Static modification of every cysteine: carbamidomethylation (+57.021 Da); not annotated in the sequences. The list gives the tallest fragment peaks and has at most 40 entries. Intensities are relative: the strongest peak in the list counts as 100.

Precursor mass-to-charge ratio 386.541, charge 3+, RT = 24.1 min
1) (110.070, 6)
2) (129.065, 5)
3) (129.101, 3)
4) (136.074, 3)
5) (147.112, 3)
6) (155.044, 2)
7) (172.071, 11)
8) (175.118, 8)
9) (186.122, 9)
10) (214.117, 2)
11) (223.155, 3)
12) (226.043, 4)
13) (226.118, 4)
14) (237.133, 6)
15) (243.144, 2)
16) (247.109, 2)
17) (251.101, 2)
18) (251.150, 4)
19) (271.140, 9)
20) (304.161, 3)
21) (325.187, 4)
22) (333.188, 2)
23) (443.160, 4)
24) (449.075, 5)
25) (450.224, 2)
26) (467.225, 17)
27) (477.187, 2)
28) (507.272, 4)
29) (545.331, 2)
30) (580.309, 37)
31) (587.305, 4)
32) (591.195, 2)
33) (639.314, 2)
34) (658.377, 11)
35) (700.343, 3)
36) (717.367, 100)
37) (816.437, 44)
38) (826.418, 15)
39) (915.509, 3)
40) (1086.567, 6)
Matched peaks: {"y5": 717.367, "y6": 816.437, "y4": 580.309, "y3": 467.225, "int GN": 172.071, "int GNV": 271.140, "int NV-CO": 186.122, "y1": 175.118, "y9": 1086.567, "immonium H": 110.070, "int VH": 237.133, "b2": 129.065, "int HL": 251.150, "y7": 915.509, "immonium Y": 136.074, "y5-NH3": 700.343, "y2": 304.161, "int HL-CO": 223.155, "int NV": 214.117}
Assignment: AGNVVHLYER
ID confidence: confident
Modifications: none | Chemical formula: C51H80N16O15 | Matched intensity: 77% | Cleavages seen: 9 of 9 | From protein: Pyruvate carboxylase (Pcb, Q0E9E2) | Organism: Drosophila melanogaster | Observed mass: 1156.601 Da

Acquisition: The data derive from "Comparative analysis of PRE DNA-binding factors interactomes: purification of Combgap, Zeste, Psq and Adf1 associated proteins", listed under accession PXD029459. Species: Drosophila melanogaster. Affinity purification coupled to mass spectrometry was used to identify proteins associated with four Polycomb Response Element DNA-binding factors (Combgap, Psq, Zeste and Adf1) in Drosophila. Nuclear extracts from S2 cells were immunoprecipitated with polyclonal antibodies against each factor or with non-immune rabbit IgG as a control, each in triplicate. Sample details: strain: S2 cells; material: nuclear extract; extract: immunoprecipitation eluate. For digestion, trypsin was used. The instrument in this experiment was Orbitrap Fusion Lumos.